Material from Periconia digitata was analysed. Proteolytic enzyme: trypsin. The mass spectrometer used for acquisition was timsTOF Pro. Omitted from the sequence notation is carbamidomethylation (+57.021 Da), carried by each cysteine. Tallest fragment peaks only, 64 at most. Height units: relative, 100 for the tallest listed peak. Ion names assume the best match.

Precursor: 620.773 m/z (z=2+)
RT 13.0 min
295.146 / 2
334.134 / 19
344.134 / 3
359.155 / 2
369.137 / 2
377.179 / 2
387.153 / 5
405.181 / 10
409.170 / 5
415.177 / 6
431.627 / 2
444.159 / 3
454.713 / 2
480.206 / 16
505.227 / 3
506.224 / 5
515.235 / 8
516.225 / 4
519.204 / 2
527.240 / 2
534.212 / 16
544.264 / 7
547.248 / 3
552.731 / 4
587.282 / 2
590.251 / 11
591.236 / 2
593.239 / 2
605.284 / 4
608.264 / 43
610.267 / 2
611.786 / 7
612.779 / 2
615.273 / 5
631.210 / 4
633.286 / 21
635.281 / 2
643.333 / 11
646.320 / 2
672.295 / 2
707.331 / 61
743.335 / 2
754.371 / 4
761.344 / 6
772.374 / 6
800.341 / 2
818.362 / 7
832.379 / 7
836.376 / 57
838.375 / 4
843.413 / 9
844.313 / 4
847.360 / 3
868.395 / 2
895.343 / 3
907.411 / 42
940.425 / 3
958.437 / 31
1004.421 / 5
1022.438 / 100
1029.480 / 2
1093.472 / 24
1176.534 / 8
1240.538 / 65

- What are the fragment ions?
  409.170 y3 +DM[+15.9949]K, 480.206 y4 +A, 608.264 y5 +Q, 707.331 y6 +V, 836.376 y7 +E, 907.411 y8 +A, 1022.438 y9 +D, 1093.472 y10 +A, 547.248 y10 2+, 334.134 b3 +FAD, 405.181 b4 +A, 534.212 b5 +E, 633.286 b6 +V, 761.344 b7 +Q, 832.379 b8 +A, 544.264 y5-CH4SO, 590.251 y5-H2O, 591.236 y5-NH3, 643.333 y6-CH4SO, 772.374 y7-CH4SO, 818.362 y7-H2O, 843.413 y8-CH4SO, 958.437 y9-CH4SO, 1004.421 y9-H2O, 1029.480 y10-CH4SO, 615.273 b6-H2O, 743.335 b7-H2O, 377.179 a4, 506.224 a5, 605.284 a6, 1240.538 p, 415.177 int DAEV

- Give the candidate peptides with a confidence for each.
  FADAEVQADM[+15.9949]K
Chance of being right: 99%

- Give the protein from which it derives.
  Heat shock protein 70 (PDIGIT_LOCUS3499, A0A9W4XRU6), residues 76 to 86.